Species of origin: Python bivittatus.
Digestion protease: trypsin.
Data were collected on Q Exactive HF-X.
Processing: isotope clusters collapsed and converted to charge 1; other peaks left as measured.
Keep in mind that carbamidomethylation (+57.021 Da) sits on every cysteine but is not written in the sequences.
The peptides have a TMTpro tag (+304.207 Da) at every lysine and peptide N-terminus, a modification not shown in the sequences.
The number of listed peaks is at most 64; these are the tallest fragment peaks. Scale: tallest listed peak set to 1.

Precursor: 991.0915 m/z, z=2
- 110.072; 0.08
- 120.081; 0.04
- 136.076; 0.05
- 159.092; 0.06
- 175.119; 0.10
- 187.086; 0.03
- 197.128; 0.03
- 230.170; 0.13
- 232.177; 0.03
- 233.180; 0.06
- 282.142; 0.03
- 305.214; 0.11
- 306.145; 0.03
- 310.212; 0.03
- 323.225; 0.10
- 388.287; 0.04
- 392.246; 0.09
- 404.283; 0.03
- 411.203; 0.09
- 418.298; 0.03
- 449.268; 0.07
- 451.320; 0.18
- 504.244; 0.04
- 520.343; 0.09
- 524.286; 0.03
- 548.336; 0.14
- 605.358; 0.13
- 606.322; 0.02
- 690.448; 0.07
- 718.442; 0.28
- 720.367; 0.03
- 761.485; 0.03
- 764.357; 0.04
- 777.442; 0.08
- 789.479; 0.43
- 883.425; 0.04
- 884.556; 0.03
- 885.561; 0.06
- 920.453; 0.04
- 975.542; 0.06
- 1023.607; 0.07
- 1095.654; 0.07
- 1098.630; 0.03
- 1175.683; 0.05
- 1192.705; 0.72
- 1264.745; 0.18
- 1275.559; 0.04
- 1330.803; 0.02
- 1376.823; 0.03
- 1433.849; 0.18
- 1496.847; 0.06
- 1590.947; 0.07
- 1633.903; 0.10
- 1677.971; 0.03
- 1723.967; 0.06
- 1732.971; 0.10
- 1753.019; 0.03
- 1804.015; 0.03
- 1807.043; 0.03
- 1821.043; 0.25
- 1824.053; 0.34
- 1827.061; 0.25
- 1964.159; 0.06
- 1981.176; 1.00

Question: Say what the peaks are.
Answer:
m/z 175.119: y1
m/z 305.214: cleaved tag
m/z 392.246: b1
m/z 449.268: b2
m/z 520.343: a3
m/z 548.336: b3
m/z 605.358: b4
m/z 606.322: int(PPNPSL)
m/z 690.448: a5
m/z 718.442: b5
m/z 761.485: a6
m/z 789.479: b6
m/z 884.556: y8
m/z 1095.654: y10
m/z 1175.683: y11-NH3
m/z 1192.705: y11
m/z 1376.823: y13
m/z 1433.849: y14
m/z 1981.176: precursor

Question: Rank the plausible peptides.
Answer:
#1 SGVGLAPPNPSLLSVLR, 0.99

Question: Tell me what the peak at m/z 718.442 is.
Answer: The peak at m/z 718.442 belongs to b5, i.e. the first 5 residues (SGVGL), charge 1+.

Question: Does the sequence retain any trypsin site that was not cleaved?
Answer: Count: 0.

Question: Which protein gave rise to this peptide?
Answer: Equilibrative nucleoside transporter 2 (SLC29A2, A0A9F2WIP8), residues 294 to 310.

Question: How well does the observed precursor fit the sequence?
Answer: Calc. m/z 991.0919, error -0.4 ppm.